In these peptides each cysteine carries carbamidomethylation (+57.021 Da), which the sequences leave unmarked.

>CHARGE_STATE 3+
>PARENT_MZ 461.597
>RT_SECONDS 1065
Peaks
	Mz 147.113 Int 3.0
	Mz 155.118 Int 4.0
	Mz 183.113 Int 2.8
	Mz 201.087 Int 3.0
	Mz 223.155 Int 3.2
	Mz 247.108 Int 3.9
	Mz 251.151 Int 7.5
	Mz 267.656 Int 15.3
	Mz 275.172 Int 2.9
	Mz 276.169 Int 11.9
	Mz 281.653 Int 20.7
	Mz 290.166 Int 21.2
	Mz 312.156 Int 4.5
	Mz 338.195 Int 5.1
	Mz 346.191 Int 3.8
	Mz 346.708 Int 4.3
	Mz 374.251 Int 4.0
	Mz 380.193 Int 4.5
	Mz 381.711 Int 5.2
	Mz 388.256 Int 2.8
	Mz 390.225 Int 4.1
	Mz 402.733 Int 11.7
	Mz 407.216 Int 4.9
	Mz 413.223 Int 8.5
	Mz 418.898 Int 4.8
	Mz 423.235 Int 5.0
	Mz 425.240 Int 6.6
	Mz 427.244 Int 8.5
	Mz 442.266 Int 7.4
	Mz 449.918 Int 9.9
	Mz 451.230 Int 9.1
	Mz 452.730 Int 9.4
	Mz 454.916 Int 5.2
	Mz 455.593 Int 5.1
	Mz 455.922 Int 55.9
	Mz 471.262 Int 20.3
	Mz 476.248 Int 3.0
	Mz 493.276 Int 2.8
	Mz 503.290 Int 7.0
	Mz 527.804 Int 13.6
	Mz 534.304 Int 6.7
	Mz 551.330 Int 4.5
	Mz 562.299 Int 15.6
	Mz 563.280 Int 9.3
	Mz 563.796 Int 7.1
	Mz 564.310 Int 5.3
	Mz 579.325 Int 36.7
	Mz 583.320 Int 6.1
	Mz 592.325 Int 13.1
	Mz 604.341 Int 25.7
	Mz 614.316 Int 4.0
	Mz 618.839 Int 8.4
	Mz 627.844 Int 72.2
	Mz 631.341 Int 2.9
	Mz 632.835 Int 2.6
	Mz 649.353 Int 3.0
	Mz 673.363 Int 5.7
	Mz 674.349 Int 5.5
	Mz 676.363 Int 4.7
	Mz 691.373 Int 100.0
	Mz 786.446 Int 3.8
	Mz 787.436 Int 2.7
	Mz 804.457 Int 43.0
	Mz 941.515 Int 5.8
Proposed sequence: KAELHLSTERAK
Chance of being right: 0.99
PTMs: none
Intensity explained: 81%
Backbone bonds with an ion: 11 of 11
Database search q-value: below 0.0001
From protein: HAUS augmin-like complex subunit 1 (HAUS1, Q96CS2)
Protein's organism: Homo sapiens
Observed mass: 1381.769 Da
Annotated peaks:
| m/z | ion |
|---|---|
| 691.37 | y6 |
| 627.84 | y11^2 |
| 455.92 | precursor-NH3^3 |
| 804.46 | y7 |
| 579.33 | b5 |
| 604.34 | y5 |
| 290.17 | b5^2 |
| 281.65 | b5-NH3^2 |
| 471.26 | y8^2 |
| 562.30 | b5-NH3 |
| 527.80 | y9^2 |
| 592.33 | y10^2 |
| 402.73 | y7^2 |
| 451.23 | int. AELH |
| 618.84 | b11^2 |
| 251.15 | int. LH |
| 442.27 | b4 |
| 503.29 | y4 |
| 425.24 | b4-NH3 |
| 583.32 | b10^2 |
| 941.52 | y8 |
| 673.36 | y6-H2O |
| 674.35 | y6-NH3 |
| 381.71 | b7-NH3^2 |
| 455.59 | precursor-H2O^3 |
| 338.20 | b6-NH3^2 |
| 418.90 | y11^3 |
| 312.16 | b3-NH3 |
| 380.19 | int. ELH |
| 551.33 | a5 |
| 346.71 | b6^2 |
| 390.23 | b7^2 |
| 374.25 | y3 |
| 346.19 | y6^2 |
| 786.45 | y7-H2O |
| 223.16 | int. LH-CO |
| 201.09 | int. AE |
| 147.11 | y1 |
| 493.28 | int. ELHL |
| 183.11 | b2-NH3 |
| 787.44 | y7-NH3 |

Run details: Species listed for the study: Homo sapiens and Mus musculus. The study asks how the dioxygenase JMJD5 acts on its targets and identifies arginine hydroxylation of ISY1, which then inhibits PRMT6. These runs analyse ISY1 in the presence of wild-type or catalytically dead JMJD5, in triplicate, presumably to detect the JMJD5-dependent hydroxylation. Experimental condition: genotype: JMJD5 catalytically dead mutant. Protein cleavage by trypsin. Fragmentation: HCD; instrument: Orbitrap Fusion Lumos.